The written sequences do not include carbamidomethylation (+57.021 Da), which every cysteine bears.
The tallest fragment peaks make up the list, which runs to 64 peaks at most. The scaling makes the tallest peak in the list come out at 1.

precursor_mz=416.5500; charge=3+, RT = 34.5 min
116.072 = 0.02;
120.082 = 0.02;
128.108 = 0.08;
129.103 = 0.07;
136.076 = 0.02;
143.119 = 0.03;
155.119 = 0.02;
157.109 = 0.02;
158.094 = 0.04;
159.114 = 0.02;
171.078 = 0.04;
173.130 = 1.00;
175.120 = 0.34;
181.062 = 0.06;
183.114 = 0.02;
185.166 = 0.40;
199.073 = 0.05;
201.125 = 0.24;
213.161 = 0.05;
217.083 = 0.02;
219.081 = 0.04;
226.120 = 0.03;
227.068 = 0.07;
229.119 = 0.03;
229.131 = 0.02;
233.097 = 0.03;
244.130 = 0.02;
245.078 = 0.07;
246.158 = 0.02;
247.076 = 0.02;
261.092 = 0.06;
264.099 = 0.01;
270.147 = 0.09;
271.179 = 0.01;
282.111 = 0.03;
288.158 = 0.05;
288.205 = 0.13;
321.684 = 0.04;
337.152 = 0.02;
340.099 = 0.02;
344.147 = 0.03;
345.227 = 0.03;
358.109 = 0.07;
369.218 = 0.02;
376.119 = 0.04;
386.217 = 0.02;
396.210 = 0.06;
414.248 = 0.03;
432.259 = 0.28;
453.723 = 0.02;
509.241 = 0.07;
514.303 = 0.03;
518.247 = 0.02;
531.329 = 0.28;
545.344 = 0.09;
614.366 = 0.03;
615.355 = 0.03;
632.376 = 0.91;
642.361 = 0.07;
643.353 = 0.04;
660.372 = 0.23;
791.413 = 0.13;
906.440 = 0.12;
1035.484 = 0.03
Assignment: LVEDMEN[+0.9840]KIR - near certain
Mods: deamidation on N7
Theoretical neutral mass: 1246.6227 Da
Protein: F-actin-capping protein subunit beta (CAPZB, P47756)
Location: 216-225
Measured neutral mass: 1246.628 Da
Order not fixed by the main ion series: L1-V2, N7-K8
Fragment assignments: 175.120 [y1], 288.205 [y2], 531.329 [y4], 660.372 [y5], 791.413 [y6], 396.210 [y6(2+)], 906.440 [y7], 453.723 [y7(2+)], 1035.484 [y8], 518.247 [y8(2+)], 213.161 [b2], 157.109 [y1-H2O], 158.094 [y1-NH3], 271.179 [y2-NH3], 514.303 [y4-NH3], 642.361 [y5-H2O], 321.684 [y5-H2O(2+)], 509.241 [y8-H2O(2+)], 185.166 [a2], 344.147 [internal VED], 358.109 [internal EDM-H2O], 376.119 [internal EDM]

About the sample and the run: The sample comes from Homo sapiens. Cleaved with trypsin. Tandem mass spectra were obtained by HCD.